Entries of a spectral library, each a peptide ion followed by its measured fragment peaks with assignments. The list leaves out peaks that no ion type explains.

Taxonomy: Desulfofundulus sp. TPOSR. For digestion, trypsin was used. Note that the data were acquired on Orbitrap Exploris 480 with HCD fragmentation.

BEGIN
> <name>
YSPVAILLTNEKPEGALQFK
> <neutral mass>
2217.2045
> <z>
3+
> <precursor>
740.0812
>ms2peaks
(120.082,32) <imm(F)>,
(129.103,74) <y1-H2O>,
(136.076,55) <imm(Y)>,
(147.114,11) <y1>,
(223.109,42) <a2>,
(251.105,23) <b2>,
(268.167,46) <y4^2>,
(294.183,17) <y2>,
(381.253,24) <PVAI internal>,
(422.245,11) <y3>,
(445.243,9) <y8^2>,
(518.269,13) <b5>,
(656.716,27) <y18^3>,
(663.395,9) <y6>,
(681.356,17) <y12^2>,
(737.899,37) <y13^2>,
(794.449,55) <y14^2>,
(850.985,45) <y15^2>,
(886.508,77) <y16^2>,
(887.005,100) <y16^2 M+1>,
(889.475,67) <y8>,
(936.049,15) <y17^2>,
(984.567,38) <y18^2>,
(1017.573,14) <y9>,
(1260.666,11) <y11>,
(1361.699,21) <y12>
END
Reliability: 0.99